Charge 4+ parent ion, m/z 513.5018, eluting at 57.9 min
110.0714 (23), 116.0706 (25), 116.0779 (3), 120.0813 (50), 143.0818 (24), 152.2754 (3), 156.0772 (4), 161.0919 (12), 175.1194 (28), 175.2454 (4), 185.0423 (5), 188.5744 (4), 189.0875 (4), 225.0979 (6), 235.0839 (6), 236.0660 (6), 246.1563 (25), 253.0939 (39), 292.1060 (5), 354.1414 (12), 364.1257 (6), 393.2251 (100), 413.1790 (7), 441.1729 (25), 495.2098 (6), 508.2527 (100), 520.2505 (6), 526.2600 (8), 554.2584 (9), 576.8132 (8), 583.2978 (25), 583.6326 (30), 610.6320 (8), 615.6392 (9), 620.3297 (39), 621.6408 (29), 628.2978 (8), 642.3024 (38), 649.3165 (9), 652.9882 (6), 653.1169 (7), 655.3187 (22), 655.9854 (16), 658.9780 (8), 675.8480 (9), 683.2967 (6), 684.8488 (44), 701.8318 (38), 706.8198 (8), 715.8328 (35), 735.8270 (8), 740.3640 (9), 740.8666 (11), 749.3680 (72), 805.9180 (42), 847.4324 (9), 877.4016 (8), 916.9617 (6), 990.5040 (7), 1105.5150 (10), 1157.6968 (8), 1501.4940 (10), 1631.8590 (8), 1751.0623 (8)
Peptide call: STDHIEESVREFLDFAR
Probability correct: 99%
Chemical formula: C89H135N25O31; Calculated monoisotopic mass: 2049.9756 Da; Mass error: +1.2 ppm; Explained intensity: 74%; Cleavages seen: 14 of 16; Protein match: Cas scaffolding protein family member 4 (CASS4, Q9NQ75); Position in protein: 482-498; Organism: Homo sapiens; Precursor neutral mass: 2049.978 Da; Order taken from the database: V9-E11
Fragment ions:
110.0714 → H immonium
120.0813 → F immonium
161.0919 → a2
175.1194 → y1
189.0875 → b2
225.0979 → int(DH-CO)
246.1563 → y2
253.0939 → int(DH)
354.1414 → int(TDH)
393.2251 → y3
413.1790 → a4
441.1729 → b4
508.2527 → y4
526.2600 → a5
554.2584 → b5
576.8132 → y9++
583.2978 → y14+++
583.6326 → y14+++ 13C
620.3297 → y10++
621.6408 → y15+++
642.3024 → b11++
655.3187 → y16+++
675.8480 → y11-H2O++
683.2967 → b6
684.8488 → y11++
715.8328 → b12++
740.3640 → y12-H2O++
740.8666 → y12-H2O++ 13C
749.3680 → y12++
805.9180 → y13++

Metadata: Species of origin: Homo sapiens. Proteins were cut into peptides with trypsin. Peptide fragmentation: HCD.